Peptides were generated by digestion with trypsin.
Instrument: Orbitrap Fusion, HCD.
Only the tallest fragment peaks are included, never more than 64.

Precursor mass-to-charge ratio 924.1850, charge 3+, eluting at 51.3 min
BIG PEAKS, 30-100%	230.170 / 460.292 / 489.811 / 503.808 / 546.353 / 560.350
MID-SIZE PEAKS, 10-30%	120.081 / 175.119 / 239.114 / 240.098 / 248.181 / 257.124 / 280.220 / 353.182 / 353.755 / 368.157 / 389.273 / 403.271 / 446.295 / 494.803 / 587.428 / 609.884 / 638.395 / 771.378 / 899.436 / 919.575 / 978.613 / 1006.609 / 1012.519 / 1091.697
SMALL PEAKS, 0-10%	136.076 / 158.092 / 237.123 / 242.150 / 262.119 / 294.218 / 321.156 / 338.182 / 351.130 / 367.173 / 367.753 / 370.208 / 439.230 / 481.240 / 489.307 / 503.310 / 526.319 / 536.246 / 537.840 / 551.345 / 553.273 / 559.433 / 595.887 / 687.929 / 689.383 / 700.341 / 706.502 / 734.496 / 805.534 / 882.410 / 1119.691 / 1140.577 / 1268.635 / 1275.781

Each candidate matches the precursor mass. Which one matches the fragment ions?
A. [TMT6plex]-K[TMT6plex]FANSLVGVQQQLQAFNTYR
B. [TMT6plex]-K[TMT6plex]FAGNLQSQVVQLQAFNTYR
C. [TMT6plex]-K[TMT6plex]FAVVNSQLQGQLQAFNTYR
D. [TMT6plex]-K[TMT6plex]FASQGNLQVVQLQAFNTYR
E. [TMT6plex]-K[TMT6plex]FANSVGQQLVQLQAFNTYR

A = [TMT6plex]-K[TMT6plex]FANSLVGVQQQLQAFNTYR.

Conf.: 99%
Peak labels:
175.119 → y1
338.182 → y2
439.230 → y3
553.273 → y4
700.341 → y5
771.378 → y6
899.436 → y7
1012.519 → y8
1140.577 → y9
1268.635 → y10
587.428 → b1
294.218 → b1^2
734.496 → b2
367.753 → b2^2
805.534 → b3
403.271 → b3^2
919.575 → b4
460.292 → b4^2
1006.609 → b5
503.808 → b5^2
1119.691 → b6
560.350 → b6^2
609.884 → b7^2
1275.781 → b8
638.395 → b8^2
687.929 → b9^2
158.092 → y1-NH3
321.156 → y2-NH3
536.246 → y4-NH3
882.410 → y7-NH3
494.803 → b5-H2O^2
551.345 → b6-H2O^2
559.433 → a1
706.502 → a2
978.613 → a5
1091.697 → a6
242.150 → int QL
257.124 → int QQ
262.119 → int FN
370.208 → int QQL
120.081 → imm F
136.076 → imm Y
230.170 → cleaved tag